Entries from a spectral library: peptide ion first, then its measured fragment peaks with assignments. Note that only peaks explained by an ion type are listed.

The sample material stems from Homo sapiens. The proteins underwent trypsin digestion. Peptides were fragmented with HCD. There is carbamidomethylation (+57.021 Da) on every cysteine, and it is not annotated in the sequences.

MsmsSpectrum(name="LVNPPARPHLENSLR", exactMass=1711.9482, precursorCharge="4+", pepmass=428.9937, mz=np.array([175.118,185.164,213.159,462.923,489.279,596.828,618.318,636.843,645.354,685.361,693.881,965.512]), rel_int=np.array([20,26,8,12,8,9,9,14,100,7,31,12]), ion=["y1","a2","b2","y12³⁺","y4","y10²⁺","y5","y11-NH3²⁺","y11²⁺","y12-NH3²⁺","y12²⁺","y8"])
P(correct): 0.99

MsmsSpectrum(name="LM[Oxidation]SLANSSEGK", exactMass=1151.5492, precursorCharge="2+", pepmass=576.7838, mz=np.array([102.055,129.102,130.086,147.113,197.129,204.135,235.075,261.127,333.180,348.158,420.214,507.247,621.286,692.320,805.405,892.438]), rel_int=np.array([13,18,13,26,14,14,7,23,8,17,8,11,20,36,19,100]), ion=["Imm-E","y1-H2O","y1-NH3","y1","b2-CH4SO","y2","internal-M[Oxidation]S","b2","y3","b3","y4","y5","y6","y7","y8","y9"])
P(correct): 0.99